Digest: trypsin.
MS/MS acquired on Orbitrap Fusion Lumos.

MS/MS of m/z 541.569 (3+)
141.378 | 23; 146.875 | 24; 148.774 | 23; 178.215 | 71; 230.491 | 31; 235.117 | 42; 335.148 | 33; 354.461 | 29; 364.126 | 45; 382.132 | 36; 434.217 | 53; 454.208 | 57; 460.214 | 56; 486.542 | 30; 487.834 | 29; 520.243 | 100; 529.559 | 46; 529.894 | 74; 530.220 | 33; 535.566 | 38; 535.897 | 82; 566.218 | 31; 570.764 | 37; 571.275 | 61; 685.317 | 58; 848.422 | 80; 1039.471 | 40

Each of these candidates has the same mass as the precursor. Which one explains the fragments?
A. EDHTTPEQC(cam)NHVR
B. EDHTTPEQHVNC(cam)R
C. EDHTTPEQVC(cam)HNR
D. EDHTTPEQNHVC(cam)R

Option D. The b and y ions that match come to 5 for A, 6 for B, 5 for C and 8 for D.

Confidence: 0.99
Peak assignments: 335.148 y(2), 364.126 b(3)-H2O, 382.132 b(3), 434.217 y(3), 460.214 y(11)+++, 520.243 y(8)++, 535.566 precursor-H2O+++, 535.897 precursor-NH3+++, 566.218 b(5)-H2O, 570.764 y(9)++, 571.275 y(4), 685.317 y(5), 1039.471 y(8)